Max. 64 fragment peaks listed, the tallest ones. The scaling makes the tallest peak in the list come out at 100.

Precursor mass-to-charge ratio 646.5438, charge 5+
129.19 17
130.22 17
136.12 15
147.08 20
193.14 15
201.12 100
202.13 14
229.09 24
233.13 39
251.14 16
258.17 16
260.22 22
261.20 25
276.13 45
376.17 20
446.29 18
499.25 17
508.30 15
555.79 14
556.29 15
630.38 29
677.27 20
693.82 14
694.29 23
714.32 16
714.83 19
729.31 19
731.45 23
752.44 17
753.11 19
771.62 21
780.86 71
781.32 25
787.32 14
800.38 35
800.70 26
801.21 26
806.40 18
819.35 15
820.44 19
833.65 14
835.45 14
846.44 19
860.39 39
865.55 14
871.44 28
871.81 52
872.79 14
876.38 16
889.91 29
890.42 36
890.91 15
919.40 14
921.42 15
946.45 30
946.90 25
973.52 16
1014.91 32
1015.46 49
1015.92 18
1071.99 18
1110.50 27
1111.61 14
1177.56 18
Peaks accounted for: y1 +K 147.08, y2 +L 260.22, y4 +SV 446.29, y6 +PS 630.38, y7 +T 731.45, y8 +E 860.39, y9 +I 973.52, y10 +H 1110.50, y10++ 555.79, y15++ 846.44, y16++ +S 889.91, y17++ +I 946.45, y18++ +H 1015.46, y22+++ 800.38, y25+++ +GGV 871.81, b3 +GAF 276.13, b3-H2O 258.17, b2 or y1-H2O 129.19, y10 iso1 1111.61
ID: GAFIDIGGVSGLLHISEISHDHIETPSSVLK (high)
Modified residues: none
Calculated mass: 3227.6826 Da
Precursor error: -0.0 ppm
Matched intensity: 34%
Protein: SSU ribosomal protein S1P (Tery_4663, Q10VU3)
Taxon: Trichodesmium erythraeum
Neutral mass: 3227.683 Da
Order not fixed by the main ion series: G1-F3, I4-I6, G7-V9, S10-L13, E17-D21, P26-S27, S28-V29

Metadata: Sample: Trichodesmium erythraeum IMS101. Recorded for this sample: strain: IMS101. The digesting enzyme was trypsin. Instrument = Orbitrap Fusion. The fragment scans are low resolution (about ±0.5 m/z).